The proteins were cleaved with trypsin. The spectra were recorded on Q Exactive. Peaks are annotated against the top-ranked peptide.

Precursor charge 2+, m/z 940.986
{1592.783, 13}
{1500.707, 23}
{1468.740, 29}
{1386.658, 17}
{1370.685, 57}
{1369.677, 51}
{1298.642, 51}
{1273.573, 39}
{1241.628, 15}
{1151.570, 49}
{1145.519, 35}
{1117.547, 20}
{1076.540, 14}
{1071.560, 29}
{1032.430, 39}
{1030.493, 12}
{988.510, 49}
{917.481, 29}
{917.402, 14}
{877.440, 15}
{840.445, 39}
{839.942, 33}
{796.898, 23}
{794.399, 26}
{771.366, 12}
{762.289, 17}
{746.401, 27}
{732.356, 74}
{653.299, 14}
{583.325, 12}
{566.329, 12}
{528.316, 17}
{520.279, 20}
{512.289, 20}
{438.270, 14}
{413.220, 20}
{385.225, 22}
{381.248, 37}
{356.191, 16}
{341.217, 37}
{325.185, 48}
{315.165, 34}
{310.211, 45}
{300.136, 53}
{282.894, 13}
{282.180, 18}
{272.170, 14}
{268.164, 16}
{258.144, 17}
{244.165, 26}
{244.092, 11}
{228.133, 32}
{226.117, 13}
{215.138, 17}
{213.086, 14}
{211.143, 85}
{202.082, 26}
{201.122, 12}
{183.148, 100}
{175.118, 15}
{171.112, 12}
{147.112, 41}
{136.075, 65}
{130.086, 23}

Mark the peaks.
130.086 y1-NH3+, 136.075 imm. Y, 147.112 y1+, 258.144 y2-H2O+, 282.180 int. API, 300.136 b3+, 310.211 int. PIV, 381.248 int. APIV, 385.225 a4+, 413.220 b4+, 512.289 b5+, 520.279 y4+, 528.316 int. PIVAF, 583.325 b6+, 732.356 y6+, 794.399 b15-H2O++, 839.942 y15++, 840.445 y15++ isotope, 917.481 y8+, 988.510 y9+, 1151.570 y10+, 1298.642 y11+, 1369.677 y12+, 1370.685 y12+ isotope, 1468.740 y13+

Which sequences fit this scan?
MAPIVAFYAGKPDMLEK
Conf.: secure, 99%

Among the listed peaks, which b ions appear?
b3, b4, b5 and b6.

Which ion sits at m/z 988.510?
m/z 988.510 = y9+; the last 9 residues (AGKPDMLEK), charge 1+.

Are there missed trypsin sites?
There are none.